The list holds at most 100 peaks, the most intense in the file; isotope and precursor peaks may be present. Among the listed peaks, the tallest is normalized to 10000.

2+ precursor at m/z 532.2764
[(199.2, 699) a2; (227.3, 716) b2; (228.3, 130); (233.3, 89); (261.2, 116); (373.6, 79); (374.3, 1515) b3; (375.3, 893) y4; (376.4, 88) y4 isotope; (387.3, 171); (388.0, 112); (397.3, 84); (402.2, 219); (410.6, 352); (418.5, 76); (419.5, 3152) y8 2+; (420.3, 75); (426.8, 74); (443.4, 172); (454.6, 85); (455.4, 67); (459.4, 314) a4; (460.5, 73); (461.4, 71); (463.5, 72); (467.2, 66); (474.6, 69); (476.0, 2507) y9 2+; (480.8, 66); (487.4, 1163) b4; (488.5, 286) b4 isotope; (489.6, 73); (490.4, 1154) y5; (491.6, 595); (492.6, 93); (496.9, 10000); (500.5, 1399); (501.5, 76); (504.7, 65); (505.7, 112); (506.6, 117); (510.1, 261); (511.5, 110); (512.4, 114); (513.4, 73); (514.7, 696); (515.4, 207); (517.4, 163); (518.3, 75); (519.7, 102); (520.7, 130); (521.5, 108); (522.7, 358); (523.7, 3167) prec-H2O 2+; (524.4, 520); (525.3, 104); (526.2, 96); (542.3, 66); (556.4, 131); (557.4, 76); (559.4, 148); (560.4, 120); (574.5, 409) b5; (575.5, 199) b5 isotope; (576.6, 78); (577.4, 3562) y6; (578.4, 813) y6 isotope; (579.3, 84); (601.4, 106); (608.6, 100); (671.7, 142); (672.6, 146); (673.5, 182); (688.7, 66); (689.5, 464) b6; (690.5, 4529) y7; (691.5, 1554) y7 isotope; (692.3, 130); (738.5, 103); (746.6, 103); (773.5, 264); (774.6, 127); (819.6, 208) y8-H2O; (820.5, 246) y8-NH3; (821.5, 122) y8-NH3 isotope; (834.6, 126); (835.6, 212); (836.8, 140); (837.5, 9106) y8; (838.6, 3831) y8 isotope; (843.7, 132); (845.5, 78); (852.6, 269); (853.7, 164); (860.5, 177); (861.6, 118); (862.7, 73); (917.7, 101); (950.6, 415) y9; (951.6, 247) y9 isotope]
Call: ILM(ox)LSDGNGK
Confidence in the match: confident
Modifications: oxidation on M3; Elemental formula: C44H78N12O16S; Precursor error: +0.3 ppm; Intensity explained: 66%; Backbone bonds with an ion: 6 of 9; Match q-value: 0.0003; Order not shown by the fragments: G7-K10

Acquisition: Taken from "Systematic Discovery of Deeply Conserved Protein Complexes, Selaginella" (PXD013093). Sample organism: Selaginella moellendorffii. Proteins were cut into peptides with trypsin. Which instrument? Orbitrap Fusion Lumos. Fragment m/z values are accurate only to about 0.5.